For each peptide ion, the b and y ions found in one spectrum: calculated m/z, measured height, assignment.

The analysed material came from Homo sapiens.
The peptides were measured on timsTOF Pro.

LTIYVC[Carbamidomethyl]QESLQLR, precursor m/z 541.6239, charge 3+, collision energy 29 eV
328.223 100 b3
416.262 43 y3
491.286 61 b4
529.346 32 y4
590.355 8 b5
616.378 39 y5
745.420 36 y6
750.385 54 b6
873.479 70 y7
1033.510 21 y8
1295.641 18 y10

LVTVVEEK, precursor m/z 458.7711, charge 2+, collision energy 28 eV
276.155 31 y2
405.198 21 y3
504.266 35 y4
603.335 24 y5
704.383 100 y6
803.451 45 y7

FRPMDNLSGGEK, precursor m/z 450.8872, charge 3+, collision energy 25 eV
304.177 66 b2
324.152 82 b5 2+
333.177 100 y3
381.174 53 b6 2+
390.198 65 y4
401.230 37 b3
437.716 48 b7 2+
477.230 87 y5
532.270 55 b4
590.314 32 y6
602.774 62 b11 2+
647.297 48 b5
704.357 12 y7
761.340 68 b6
819.384 31 y8
874.424 56 b7

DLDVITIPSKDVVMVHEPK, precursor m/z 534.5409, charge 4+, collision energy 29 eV
187.108 100 y3 2+
229.118 66 b2
510.267 75 y4
609.336 45 y5
683.363 52 y12 2+
740.376 42 y6
790.429 58 y14 2+
839.444 41 y7
846.971 14 y15 2+
867.482 55 b8
1053.540 56 y9

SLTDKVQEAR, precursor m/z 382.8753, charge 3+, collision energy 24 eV
246.156 31 y2
365.714 56 y6 2+
375.199 15 y3
423.227 39 y7 2+
451.235 26 b8 2+
473.751 37 y8 2+
503.257 100 y4
530.293 43 y9 2+
602.326 96 y5
730.421 44 y6
845.448 35 y7
946.495 42 y8